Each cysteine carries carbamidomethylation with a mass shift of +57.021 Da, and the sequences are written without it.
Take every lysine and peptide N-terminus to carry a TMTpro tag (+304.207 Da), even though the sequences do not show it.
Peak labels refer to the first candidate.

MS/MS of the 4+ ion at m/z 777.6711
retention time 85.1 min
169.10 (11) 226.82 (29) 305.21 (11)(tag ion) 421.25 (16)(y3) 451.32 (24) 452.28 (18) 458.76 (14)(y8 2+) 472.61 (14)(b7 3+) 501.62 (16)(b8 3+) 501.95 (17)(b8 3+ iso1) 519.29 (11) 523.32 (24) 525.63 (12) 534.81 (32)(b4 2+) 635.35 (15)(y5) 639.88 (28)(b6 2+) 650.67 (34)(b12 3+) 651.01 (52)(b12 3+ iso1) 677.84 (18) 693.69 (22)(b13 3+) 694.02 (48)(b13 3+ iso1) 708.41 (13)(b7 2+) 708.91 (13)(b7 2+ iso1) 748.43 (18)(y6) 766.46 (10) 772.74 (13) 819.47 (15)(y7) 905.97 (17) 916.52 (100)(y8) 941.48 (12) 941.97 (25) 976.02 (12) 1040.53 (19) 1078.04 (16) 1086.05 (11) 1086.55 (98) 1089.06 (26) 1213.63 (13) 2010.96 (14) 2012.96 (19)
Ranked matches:
  NCGKPLHSAFNDEIPAIVDVFR, probability 0.99
Modified residues: only the fixed ones; Molecular formula: C127[13C]14H221N33[15N]4O39S; Precursor mass error: +1.1 ppm; Explained intensity: 51%; Bond coverage: 11 of 21; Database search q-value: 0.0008; Precursor neutral mass: 3106.655 Da; Residues the ladder does not order: N1-K4, P5-L6, A9-D12, V18-D19, V20-R22

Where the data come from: Protease for the digest: trypsin. The spectra were recorded on Orbitrap Fusion Lumos.